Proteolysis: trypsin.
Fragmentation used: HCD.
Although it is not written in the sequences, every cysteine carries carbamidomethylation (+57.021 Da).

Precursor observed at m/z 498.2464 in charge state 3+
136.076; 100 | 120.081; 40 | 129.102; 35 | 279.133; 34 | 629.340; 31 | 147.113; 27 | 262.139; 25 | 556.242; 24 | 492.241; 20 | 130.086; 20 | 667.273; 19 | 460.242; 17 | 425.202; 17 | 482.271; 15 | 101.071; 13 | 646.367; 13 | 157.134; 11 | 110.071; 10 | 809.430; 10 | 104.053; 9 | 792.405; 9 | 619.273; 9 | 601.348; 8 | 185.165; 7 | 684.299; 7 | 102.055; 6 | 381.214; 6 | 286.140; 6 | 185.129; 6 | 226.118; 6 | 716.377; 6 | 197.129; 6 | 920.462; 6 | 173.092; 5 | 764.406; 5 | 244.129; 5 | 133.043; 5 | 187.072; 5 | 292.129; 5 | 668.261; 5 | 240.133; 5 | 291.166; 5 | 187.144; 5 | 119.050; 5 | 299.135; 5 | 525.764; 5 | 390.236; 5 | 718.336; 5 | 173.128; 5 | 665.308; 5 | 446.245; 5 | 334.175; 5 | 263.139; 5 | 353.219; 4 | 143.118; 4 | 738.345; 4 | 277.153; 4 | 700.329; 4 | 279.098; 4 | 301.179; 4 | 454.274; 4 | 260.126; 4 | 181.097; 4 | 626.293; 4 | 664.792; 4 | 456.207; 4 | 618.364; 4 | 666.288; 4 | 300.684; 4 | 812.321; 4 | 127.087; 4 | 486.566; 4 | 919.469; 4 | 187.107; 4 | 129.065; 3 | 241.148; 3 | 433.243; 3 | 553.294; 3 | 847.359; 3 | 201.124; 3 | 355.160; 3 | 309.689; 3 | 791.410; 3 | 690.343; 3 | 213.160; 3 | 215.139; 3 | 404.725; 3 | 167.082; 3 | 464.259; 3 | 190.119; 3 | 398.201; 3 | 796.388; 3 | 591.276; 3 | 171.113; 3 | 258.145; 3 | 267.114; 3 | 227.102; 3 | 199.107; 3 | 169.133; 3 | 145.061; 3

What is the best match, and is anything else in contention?
QLRTFYQMYDK
Match probability: 99%

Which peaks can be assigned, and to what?
147.113 (y1) | 262.139 (y2) | 425.202 (y3) | 556.242 (y4) | 684.299 (y5) | 847.359 (y6) | 626.293 (y9²⁺) | 646.367 (b5) | 809.430 (b6) | 129.102 (y1-H2O) | 130.086 (y1-NH3) | 244.129 (y2-H2O) | 666.288 (y5-H2O) | 667.273 (y5-NH3) | 482.271 (b4-NH3) | 241.148 (b4-H2O²⁺) | 629.340 (b5-NH3) | 791.410 (b6-H2O) | 792.405 (b6-NH3) | 919.469 (b7-H2O) | 920.462 (b7-NH3) | 460.242 (b7-H2O²⁺) | 525.764 (b8-H2O²⁺) | 101.071 (a1) | 492.241 (parent-H2O³⁺) | 279.098 (int YD) | 292.129 (int YQ) | 104.053 (M immonium) | 120.081 (F immonium) | 136.076 (Y immonium)

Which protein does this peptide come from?
Isoleucine--tRNA ligase, mitochondrial (IARS2, Q9NSE4), residues 223 to 233.

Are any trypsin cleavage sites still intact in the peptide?
After R3; 1 in total.

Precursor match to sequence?
The calculated m/z equals 498.2466; accordingly, the error equals -0.4 ppm.